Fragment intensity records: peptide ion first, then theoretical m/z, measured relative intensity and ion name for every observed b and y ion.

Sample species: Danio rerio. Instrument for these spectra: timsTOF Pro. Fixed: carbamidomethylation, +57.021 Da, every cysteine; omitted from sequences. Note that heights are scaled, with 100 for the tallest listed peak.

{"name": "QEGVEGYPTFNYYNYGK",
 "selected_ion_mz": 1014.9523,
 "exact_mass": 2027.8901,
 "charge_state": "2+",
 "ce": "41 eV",
 "ions": [[1266.579, 74, "y10"], [1169.526, 49, "y9"], [807.367, 100, "y6"], [763.326, 89, "b7"], [644.304, 68, "y5"], [600.262, 43, "b6"], [543.241, 53, "b5"], [414.198, 100, "b4"], [367.198, 79, "y3"], [315.130, 98, "b3"]]}

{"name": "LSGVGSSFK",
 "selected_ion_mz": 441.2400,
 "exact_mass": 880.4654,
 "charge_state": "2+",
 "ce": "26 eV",
 "ions": [[768.389, 71, "y8"], [735.367, 19, "b8"], [681.357, 97, "y7"], [624.335, 20, "y6"], [525.267, 100, "y5"], [468.245, 63, "y4"], [381.213, 8, "y3"], [294.181, 35, "y2"]]}

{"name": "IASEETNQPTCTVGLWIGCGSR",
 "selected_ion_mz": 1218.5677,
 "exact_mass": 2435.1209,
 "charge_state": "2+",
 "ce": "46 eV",
 "ions": [[873.395, 81, "b8"], [835.388, 15, "y7"], [745.336, 26, "b7"], [631.293, 12, "b6"], [536.225, 100, "y5"]]}

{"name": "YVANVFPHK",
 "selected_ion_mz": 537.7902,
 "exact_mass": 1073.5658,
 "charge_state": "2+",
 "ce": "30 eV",
 "ions": [[928.468, 4, "b8"], [911.510, 13, "y8"], [812.441, 37, "y7"], [791.409, 12, "b7"], [741.404, 45, "y6"], [694.356, 16, "b6"], [627.361, 19, "y5"], [547.287, 4, "b5"], [528.293, 23, "y4"], [448.219, 21, "b4"], [381.224, 100, "y3"], [334.176, 19, "b3"], [284.172, 25, "y2"], [263.139, 24, "b2"]]}

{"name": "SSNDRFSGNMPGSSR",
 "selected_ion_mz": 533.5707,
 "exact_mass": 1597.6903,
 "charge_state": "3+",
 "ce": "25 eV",
 "ions": [[1096.448, 13, "b10"], [965.407, 15, "b9"], [892.394, 9, "y9"], [851.364, 3, "b8"], [805.362, 17, "y8"], [794.343, 3, "b7"], [756.336, 16, "y14(2+)"], [748.341, 12, "y7"], [712.820, 18, "y13(2+)"], [707.311, 8, "b6"], [655.799, 14, "y12(2+)"], [634.298, 8, "y6"], [625.765, 11, "b12(2+)"], [598.285, 14, "y11(2+)"], [560.242, 4, "b5"], [548.727, 21, "b10(2+)"], [503.257, 100, "y5"], [483.207, 3, "b9(2+)"], [406.204, 29, "y4"], [349.183, 17, "y3"], [317.652, 13, "y6(2+)"], [252.132, 12, "y5(2+)"]]}

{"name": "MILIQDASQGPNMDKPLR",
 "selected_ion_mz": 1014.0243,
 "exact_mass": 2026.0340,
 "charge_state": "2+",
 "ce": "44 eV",
 "ions": [[1242.626, 22, "y11"], [1027.535, 44, "y9"], [714.385, 72, "b6"], [599.359, 20, "b5"], [513.351, 60, "y4"], [471.300, 24, "b4"], [385.256, 100, "y3"], [358.216, 30, "b3"], [288.203, 52, "y2"]]}

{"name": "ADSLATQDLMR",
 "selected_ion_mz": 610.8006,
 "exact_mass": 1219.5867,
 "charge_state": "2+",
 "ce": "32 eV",
 "ions": [[947.498, 17, "y8"], [834.414, 6, "y7"], [763.377, 35, "y6"], [687.331, 26, "b7"], [662.329, 60, "y5"], [559.272, 24, "b6"], [534.270, 31, "y4"], [458.225, 28, "b5"], [419.243, 100, "y3"], [387.187, 37, "b4"], [306.159, 39, "y2"], [274.103, 54, "b3"]]}

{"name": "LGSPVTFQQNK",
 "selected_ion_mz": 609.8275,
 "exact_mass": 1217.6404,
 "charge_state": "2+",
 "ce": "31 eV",
 "ions": [[1105.564, 39, "y10"], [1072.542, 16, "b10"], [961.510, 64, "y8"], [864.457, 62, "y7"], [830.441, 62, "b8"], [765.389, 62, "y6"], [664.341, 16, "y5"], [517.273, 100, "y4"], [454.266, 67, "b5"], [389.214, 80, "y3"], [355.198, 74, "b4"], [261.156, 69, "y2"], [258.145, 69, "b3"]]}

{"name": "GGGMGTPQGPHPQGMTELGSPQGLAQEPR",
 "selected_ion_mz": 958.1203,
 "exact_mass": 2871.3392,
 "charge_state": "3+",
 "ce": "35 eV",
 "ions": [[1301.095, 11, "b27(2+)"], [1285.624, 35, "y25(2+)"], [1252.664, 31, "y12"], [1236.573, 25, "b26(2+)"], [1206.590, 22, "y23(2+)"], [1172.544, 28, "b25(2+)"], [1139.580, 26, "y11"], [1137.026, 36, "b24(2+)"], [1094.034, 19, "y21(2+)"], [1082.559, 39, "y10"], [1080.484, 40, "b23(2+)"], [1051.973, 34, "b22(2+)"], [995.527, 39, "y9"], [987.943, 29, "b21(2+)"], [977.426, 20, "b11"], [948.468, 25, "y18(2+)"], [939.417, 55, "b20(2+)"], [898.474, 35, "y8"], [895.901, 30, "b19(2+)"], [867.390, 41, "b18(2+)"], [840.367, 35, "b10"], [810.848, 52, "b17(2+)"], [770.416, 26, "y7"], [743.314, 35, "b9"], [741.881, 33, "y14(2+)"], [713.394, 9, "y6"], [695.803, 45, "b15(2+)"], [691.357, 45, "y13(2+)"], [686.293, 20, "b8"], [626.836, 37, "y12(2+)"], [601.772, 25, "b13(2+)"], [600.310, 72, "y5"], [570.294, 63, "y11(2+)"], [541.783, 66, "y10(2+)"], [529.273, 29, "y4"], [498.267, 100, "y9(2+)"], [461.181, 43, "b6"], [401.214, 20, "y3"], [360.134, 26, "b5"], [303.112, 34, "b4"], [272.172, 37, "y2"]]}

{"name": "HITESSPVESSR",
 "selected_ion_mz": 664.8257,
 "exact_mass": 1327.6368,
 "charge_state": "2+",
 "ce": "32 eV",
 "ions": [[1191.585, 17, "y11"], [1078.501, 73, "y10"], [980.468, 38, "b9"], [977.453, 21, "y9"], [851.426, 10, "b8"], [848.411, 40, "y8"], [761.379, 54, "y7"], [674.347, 87, "y6"], [655.305, 27, "b6"], [577.294, 46, "y5"], [568.273, 51, "b5"], [481.241, 58, "b4"], [478.226, 56, "y4"], [352.198, 45, "b3"], [349.183, 74, "y3"], [262.151, 58, "y2"], [251.150, 100, "b2"]]}

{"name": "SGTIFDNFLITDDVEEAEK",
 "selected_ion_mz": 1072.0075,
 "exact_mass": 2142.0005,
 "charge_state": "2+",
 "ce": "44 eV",
 "ions": [[1522.727, 57, "y13"], [1148.532, 15, "y10"], [1035.448, 35, "y9"], [995.483, 37, "b9"], [934.400, 43, "y8"], [882.399, 18, "b8"], [819.373, 20, "y7"], [704.346, 100, "y6"], [621.288, 68, "b6"], [476.235, 18, "y4"]]}